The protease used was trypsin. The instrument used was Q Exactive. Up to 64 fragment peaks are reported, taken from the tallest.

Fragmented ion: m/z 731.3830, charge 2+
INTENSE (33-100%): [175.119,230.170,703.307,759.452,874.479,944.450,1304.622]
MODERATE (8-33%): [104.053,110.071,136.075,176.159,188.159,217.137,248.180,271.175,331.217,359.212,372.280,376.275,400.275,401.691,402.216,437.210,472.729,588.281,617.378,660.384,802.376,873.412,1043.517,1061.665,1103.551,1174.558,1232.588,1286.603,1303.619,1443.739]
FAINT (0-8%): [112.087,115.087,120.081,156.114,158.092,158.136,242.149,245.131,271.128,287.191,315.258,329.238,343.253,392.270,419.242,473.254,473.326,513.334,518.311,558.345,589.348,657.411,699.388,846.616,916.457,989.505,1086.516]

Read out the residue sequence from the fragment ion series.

The neutral mass of the precursor (m/z 731.3830, 2+) is 1460.751 Da.

Take water plus a proton (19.018) as the start and read the y series from the C-terminus:
y1 175.119: +156.101 = R
y3 419.242: +244.123 = a gap that may be F + P, or L/I + M (this step gives no order)
y4 518.311: +99.069 = V
y5 589.348: +71.037 = A
y6 660.384: +71.036 = A
y7 759.452: +99.068 = V
y8 874.479: +115.027 = D
y9 989.505: +115.026 = D
y10 1103.551: +114.046 = N
MH+ - last y ion: 358.21 = E with the terminal +229.16

From a start of one proton (1.007), the b ions read from the N-terminal end:
b1 359.212: +358.205 = E with the terminal +229.16
b2 473.254: +114.042 = N
b3 588.281: +115.027 = D
b4 703.307: +115.026 = D
b5 802.376: +99.069 = V
b6 873.412: +71.036 = A
b7 944.450: +71.038 = A
b8 1043.517: +99.067 = V
b9 1174.558: +131.041 = M
Difference between MH+ less water and the last b ion: 269.19 = a gap that may be L/I + R (this step gives no order)

From b 1174.558, y 175.119 and the neutral mass: 113.09 = L/I

Calculated mass 1460.750 Da; matched peptide [TMT6plex]-ENDDVAAVMIR. The ladders do not distinguish L from I.

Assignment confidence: 99%
Labelled peaks:
175.12	y_1+
419.24	y_3+
518.31	y_4+
589.35	y_5+
660.38	y_6+
759.45	y_7+
874.48	y_8+
989.51	y_9+
1103.55	y_10+
359.21	b_1+
473.25	b_2+
588.28	b_3+
703.31	b_4+
802.38	b_5+
873.41	b_6+
944.45	b_7+
1043.52	b_8+
1174.56	b_9+
158.09	y_1-NH3+
271.18	y_2-NH3+
402.22	y_3-NH3+
1086.52	y_10-NH3+
331.22	a_1+
916.46	a_7+
217.14	internal MI-CO
242.15	internal VAA
245.13	internal MI
104.05	imm(M)
112.09	imm(R-NH3)
230.17	tag ion